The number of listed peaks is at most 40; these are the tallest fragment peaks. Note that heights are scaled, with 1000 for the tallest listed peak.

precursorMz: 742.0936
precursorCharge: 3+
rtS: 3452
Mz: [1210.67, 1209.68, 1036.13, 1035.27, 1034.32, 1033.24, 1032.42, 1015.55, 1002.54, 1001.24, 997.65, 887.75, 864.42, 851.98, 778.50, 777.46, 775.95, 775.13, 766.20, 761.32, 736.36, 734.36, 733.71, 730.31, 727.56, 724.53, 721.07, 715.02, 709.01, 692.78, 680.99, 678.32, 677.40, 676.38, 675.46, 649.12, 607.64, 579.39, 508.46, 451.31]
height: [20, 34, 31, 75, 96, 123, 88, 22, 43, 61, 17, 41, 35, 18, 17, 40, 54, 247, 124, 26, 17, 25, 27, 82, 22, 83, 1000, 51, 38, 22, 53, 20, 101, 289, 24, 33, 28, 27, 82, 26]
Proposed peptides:
1) (+304.21)-M(+15.99)K(+304.21)MPTFSTPGAK(+304.21), 0.60
2) (+304.21)-MK(+304.21)M(+15.99)PTFSTPGAK(+304.21), 0.40
Fragment ions under the best match: 451.31 -> y1 | 508.46 -> b3 2+ | 579.39 -> y3 | 676.38 -> y4 | 677.40 -> y4 iso1 | 680.99 -> b6 2+ | 724.53 -> b7 2+ | 775.13 -> b8 2+ | 777.46 -> y5 | 778.50 -> y5 iso1 | 864.42 -> y6 | 1015.55 -> b3 | 1209.68 -> y9 | 1210.67 -> y9 iso1

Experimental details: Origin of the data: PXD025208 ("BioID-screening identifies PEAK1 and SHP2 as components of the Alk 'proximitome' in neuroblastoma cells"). Organism: Homo sapiens. Recorded for this sample: strain: neuroblastoma cell line expressing inducible ALK-BirA*; material: cells; extract: streptavidin pull-down of biotinylated proteins. The peptides result from digestion with trypsin. The spectra come from Orbitrap Fusion Lumos, and fragmentation was by CID. Expect fragment mass errors of up to 0.5 m/z.